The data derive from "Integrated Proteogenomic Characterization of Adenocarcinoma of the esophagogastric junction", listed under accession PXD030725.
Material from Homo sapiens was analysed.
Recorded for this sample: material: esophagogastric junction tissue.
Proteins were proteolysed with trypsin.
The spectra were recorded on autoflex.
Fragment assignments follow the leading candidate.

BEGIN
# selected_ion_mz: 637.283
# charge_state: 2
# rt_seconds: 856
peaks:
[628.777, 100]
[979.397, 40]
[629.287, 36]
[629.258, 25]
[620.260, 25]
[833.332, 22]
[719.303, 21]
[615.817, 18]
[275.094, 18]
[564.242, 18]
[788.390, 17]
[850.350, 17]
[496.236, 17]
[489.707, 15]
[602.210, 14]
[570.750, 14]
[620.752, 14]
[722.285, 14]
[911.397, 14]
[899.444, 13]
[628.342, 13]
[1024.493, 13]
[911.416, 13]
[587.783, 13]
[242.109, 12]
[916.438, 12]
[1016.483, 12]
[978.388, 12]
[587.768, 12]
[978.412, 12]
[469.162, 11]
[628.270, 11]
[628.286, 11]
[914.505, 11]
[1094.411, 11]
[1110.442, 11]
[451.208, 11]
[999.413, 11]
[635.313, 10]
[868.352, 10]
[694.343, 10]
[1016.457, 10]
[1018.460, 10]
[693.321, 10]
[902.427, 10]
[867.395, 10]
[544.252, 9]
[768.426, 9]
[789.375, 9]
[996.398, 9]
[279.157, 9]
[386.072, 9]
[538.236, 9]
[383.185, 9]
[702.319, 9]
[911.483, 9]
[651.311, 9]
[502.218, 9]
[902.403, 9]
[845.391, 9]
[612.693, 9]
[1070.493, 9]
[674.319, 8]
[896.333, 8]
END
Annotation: 469.162 -> b4-NH3 | 489.707 -> b8-H2O++ | 496.236 -> int(NHLM) | 538.236 -> y4 | 564.242 -> b9++ | 628.286 -> prec-H2O++ | 628.777 -> prec-NH3++ | 651.311 -> y5 | 719.303 -> b6-NH3 | 788.390 -> y6 | 850.350 -> b7-NH3 | 867.395 -> b7 | 902.427 -> y7 | 978.412 -> b8-H2O | 979.397 -> b8-NH3 | 1016.457 -> y8 | 1110.442 -> b9-NH3
ID: QENNHLMEMK - very high, 99%
Modifications: none
Molecular formula: C51H84N16O18S2
Theoretical neutral mass: 1272.5591 Da
Bond coverage: 7 of 9
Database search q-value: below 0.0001
Measured neutral mass: 1272.551 Da